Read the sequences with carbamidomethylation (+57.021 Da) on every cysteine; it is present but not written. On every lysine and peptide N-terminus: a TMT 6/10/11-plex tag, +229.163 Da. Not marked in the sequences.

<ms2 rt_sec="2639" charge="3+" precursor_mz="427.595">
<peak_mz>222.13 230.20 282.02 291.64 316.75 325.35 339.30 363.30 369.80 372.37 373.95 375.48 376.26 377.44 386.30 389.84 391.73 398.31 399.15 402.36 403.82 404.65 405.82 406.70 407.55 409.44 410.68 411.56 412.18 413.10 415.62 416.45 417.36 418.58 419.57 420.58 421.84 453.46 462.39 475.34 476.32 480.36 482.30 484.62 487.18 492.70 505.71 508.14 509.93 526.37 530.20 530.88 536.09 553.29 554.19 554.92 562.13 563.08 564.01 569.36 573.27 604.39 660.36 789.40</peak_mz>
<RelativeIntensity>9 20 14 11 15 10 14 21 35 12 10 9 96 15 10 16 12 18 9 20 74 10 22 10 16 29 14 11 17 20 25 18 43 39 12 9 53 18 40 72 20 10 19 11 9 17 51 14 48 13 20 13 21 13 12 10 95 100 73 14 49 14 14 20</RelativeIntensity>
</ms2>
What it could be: {"RGFSEVK": "90%"}
Mods: only the fixed ones | Intensity explained: 24% | Bonds covered: 4 of 6 | From protein: Threonine--tRNA ligase, mitochondrial (Tars2, Q3UQ84) | Position in protein: 351-357 | Species: Mus musculus | Measured neutral mass: 1279.763 Da | Stretches of unproven order: G2-S4
Peak assignments: 339.30 b4++; 376.26 y1; 377.44 y1 iso1; 386.30 b1; 403.82 b5++; 421.84 precursor-H2O+++; 453.46 b6++; 475.34 y2; 476.32 y2 iso1; 604.39 y3

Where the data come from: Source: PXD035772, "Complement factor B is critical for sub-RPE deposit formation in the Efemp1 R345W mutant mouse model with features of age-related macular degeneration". This sample is of Mus musculus origin. The digestion used trypsin. Recorded with CID fragmentation (instrument: Orbitrap Fusion Lumos). The fragment scans are low resolution (about ±0.5 m/z).